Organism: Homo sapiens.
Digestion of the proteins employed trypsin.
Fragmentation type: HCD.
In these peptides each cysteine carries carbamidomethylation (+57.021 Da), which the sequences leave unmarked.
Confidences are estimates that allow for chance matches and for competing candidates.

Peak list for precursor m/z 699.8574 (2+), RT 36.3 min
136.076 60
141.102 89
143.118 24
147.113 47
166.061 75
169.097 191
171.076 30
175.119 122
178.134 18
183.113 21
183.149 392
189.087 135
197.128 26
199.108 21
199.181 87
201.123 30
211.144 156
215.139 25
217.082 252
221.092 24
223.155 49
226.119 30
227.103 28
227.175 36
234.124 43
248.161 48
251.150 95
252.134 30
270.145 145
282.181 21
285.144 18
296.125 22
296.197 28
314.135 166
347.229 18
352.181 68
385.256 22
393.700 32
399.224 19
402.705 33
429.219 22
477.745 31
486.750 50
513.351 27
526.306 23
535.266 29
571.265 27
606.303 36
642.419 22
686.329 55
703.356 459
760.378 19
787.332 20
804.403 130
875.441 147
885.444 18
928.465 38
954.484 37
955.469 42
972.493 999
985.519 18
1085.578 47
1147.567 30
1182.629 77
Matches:
  SEPLPATPASCLR	confident
Mods: only the fixed ones
Elemental formula: C59H99N17O20S
Intensity explained: 78%
Cleavages seen: 9 of 12
Protein match: Apical endosomal glycoprotein (MAMDC4, Q6UXC1)
Protein's organism: Homo sapiens
Neutral mass: 1397.700 Da
Interpreted peaks:
136.076 60 ?
141.102 89 internal PA-CO
143.118 24 ?
147.113 47 ?
166.061 75 ?
169.097 191 internal PA
171.076 30 ?
175.119 122 y1
178.134 18 ?
183.113 21 ?
183.149 392 internal PL-CO
189.087 135 a2
197.128 26 ?
199.108 21 internal TP
199.181 87 ?
201.123 30 ?
211.144 156 internal PL
215.139 25 ?
217.082 252 b2
221.092 24 ?
223.155 49 ?
226.119 30 ?
227.103 28 internal EP
227.175 36 ?
234.124 43 ?
248.161 48 ?
251.150 95 ?
252.134 30 internal PAT-H2O
270.145 145 internal PAT
282.181 21 internal LPA
285.144 18 ?
296.125 22 b3-H2O
296.197 28 ?
314.135 166 b3
347.229 18 ?
352.181 68 y6(2+)
385.256 22 ?
393.700 32 y7-H2O(2+)
399.224 19 ?
402.705 33 y7(2+)
429.219 22 y8-H2O(2+)
477.745 31 y9-H2O(2+)
486.750 50 y9(2+)
513.351 27 ?
526.306 23 ?
535.266 29 y4
571.265 27 ?
606.303 36 y5
642.419 22 ?
686.329 55 y6-NH3
703.356 459 y6
760.378 19 ?
787.332 20 ?
804.403 130 y7
875.441 147 y8
885.444 18 ?
928.465 38 ?
954.484 37 y9-H2O
955.469 42 y9-NH3
972.493 999 y9
985.519 18 ?
1085.578 47 y10
1147.567 30 ?
1182.629 77 y11